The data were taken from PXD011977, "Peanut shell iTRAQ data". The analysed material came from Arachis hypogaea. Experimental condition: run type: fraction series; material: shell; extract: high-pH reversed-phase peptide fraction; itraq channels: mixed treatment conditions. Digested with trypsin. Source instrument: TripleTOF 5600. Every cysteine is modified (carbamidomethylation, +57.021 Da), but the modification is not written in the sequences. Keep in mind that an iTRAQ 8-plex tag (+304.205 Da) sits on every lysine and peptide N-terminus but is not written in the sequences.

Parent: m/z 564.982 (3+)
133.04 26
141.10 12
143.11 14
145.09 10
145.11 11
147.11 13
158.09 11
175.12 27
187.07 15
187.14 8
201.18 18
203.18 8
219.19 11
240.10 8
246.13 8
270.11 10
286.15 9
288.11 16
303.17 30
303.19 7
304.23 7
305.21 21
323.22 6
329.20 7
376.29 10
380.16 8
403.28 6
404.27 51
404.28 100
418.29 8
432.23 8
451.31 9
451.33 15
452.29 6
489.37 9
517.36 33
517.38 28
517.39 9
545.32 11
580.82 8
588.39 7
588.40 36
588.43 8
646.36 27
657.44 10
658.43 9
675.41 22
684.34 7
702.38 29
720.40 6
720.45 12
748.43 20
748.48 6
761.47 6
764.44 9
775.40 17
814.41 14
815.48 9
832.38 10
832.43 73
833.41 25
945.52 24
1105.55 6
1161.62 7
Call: VIACIGETLEQR
Estimated confidence: 0.99
Mods: only the fixed ones
Calculated monoisotopic mass: 1691.9183 Da
Bonds covered: 8 of 11
Measured neutral mass: 1691.924 Da
Stretches of unproven order: I5-G6, T8-E10
Ions assigned:
133.04 26 n/a
141.10 12 n/a
143.11 14 n/a
145.09 10 n/a
145.11 11 n/a
147.11 13 n/a
158.09 11 n/a
175.12 27 y1
187.07 15 n/a
187.14 8 n/a
201.18 18 n/a
203.18 8 n/a
219.19 11 n/a
240.10 8 n/a
246.13 8 n/a
270.11 10 n/a
286.15 9 y2-NH3
288.11 16 n/a
303.17 30 y2
303.19 7 n/a
304.23 7 n/a
305.21 21 n/a
323.22 6 n/a
329.20 7 n/a
376.29 10 a1
380.16 8 n/a
403.28 6 n/a
404.27 51 n/a
404.28 100 b1
418.29 8 n/a
432.23 8 n/a
451.31 9 n/a
451.33 15 n/a
452.29 6 n/a
489.37 9 a2
517.36 33 b2
517.38 28 n/a
517.39 9 n/a
545.32 11 n/a
580.82 8 n/a
588.39 7 n/a
588.40 36 b3
588.43 8 n/a
646.36 27 y5
657.44 10 n/a
658.43 9 n/a
675.41 22 n/a
684.34 7 n/a
702.38 29 n/a
720.40 6 n/a
720.45 12 n/a
748.43 20 b4
748.48 6 n/a
761.47 6 n/a
764.44 9 n/a
775.40 17 y6
814.41 14 y7-H2O
815.48 9 n/a
832.38 10 n/a
832.43 73 n/a
833.41 25 n/a
945.52 24 y8
1105.55 6 n/a
1161.62 7 n/a